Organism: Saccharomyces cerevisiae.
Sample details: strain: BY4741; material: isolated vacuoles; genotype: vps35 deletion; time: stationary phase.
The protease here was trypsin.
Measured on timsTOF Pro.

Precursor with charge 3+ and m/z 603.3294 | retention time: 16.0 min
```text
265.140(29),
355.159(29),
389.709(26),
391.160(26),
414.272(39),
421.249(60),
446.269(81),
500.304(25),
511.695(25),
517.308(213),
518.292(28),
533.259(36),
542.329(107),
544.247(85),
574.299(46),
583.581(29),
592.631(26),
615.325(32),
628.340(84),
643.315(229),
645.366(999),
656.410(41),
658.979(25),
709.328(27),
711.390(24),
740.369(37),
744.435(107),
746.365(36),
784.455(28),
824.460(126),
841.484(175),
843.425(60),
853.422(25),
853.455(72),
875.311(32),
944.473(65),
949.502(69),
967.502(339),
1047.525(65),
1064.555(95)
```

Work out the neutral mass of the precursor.
A neutral mass of 1806.966 Da follows from (m/z − 1.00728) × 3.

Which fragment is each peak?
421.249 -> y8^2+, 446.269 -> y4, 517.308 -> y5, 544.247 -> b5, 615.325 -> a6, 628.340 -> y6-17, 643.315 -> b6, 645.366 -> y6, 740.369 -> b7, 744.435 -> y7, 824.460 -> y8-17, 841.484 -> y8, 853.455 -> b8, 949.502 -> b9-18, 967.502 -> b9, 1047.525 -> b10-17, 1064.555 -> b10

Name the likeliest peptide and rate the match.
  GSVYHVPLNPVQATAVR	99%

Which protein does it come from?
Myosin-3 (MYO3, P36006), residues 356 to 372.

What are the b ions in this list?
b5, b6, b7, b8, b9 and b10.

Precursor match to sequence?
Using the theoretical m/z of 603.3320, one obtains an error of -4.3 ppm.

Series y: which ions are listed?
y4, y5, y6, y7 and y8.